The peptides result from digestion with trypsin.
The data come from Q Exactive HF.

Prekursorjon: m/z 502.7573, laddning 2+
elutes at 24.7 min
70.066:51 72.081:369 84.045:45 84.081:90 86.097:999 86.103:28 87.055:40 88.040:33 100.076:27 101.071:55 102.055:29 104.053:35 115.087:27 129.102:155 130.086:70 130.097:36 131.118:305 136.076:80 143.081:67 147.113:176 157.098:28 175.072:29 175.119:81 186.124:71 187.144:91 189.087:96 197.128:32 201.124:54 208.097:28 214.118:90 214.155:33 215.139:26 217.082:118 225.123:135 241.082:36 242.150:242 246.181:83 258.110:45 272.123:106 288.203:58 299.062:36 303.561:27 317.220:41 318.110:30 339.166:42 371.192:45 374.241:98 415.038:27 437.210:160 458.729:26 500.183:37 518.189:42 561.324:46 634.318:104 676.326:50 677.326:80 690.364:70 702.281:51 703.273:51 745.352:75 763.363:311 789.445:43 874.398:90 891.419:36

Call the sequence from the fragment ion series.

The precursor ion at m/z 502.7573 carries charge 2+, so its neutral mass is 1003.500 Da.

y series | from C-terminus | start H2O + H+ (19.018):
y1 147.113: +128.095 = K
y2 246.181: +99.068 = V
y3 317.220: +71.039 = A
y4 374.241: +57.021 = G
y6 634.318: +260.077 = tentatively E + M, order unknown
y7 763.363: +129.045 = E
y8 891.419: +128.056 = Q
Final y -> MH+: 113.09 = L/I

Reading the b ions from the N-terminus, with a proton (1.007) as the start:
b2 242.150: +241.143 = tentatively L/I + Q, order unknown
b3 371.192: +129.042 = E

Reading, N- to C-terminus: LQE(260.077 Da)GAVK (unresolved stretches are given as masses). Read L as L or I.

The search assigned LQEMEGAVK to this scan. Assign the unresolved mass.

260.077: ME, 260.083 by calculation
The whole peptide comes to 1003.501 Da, against 1003.500 measured.

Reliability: 0.99
Explained peaks:
  72.08 V immonium
  84.05 E-H2O immonium
  84.08 K-NH3 immonium
  86.10 L/I immonium
  101.07 Q immonium
  102.06 E immonium
  104.05 M immonium
  129.10 y1-H2O
  130.09 y1-NH3
  147.11 y1
  214.16 a2
  225.12 b2-NH3
  242.15 b2
  246.18 y2
  258.11 int. QE
  317.22 y3
  318.11 int. MEG
  371.19 b3
  374.24 y4
  437.21 y8-H2O++
  518.19 int. QEME
  634.32 y6
  745.35 y7-H2O
  763.36 y7
  874.40 y8-NH3
  891.42 y8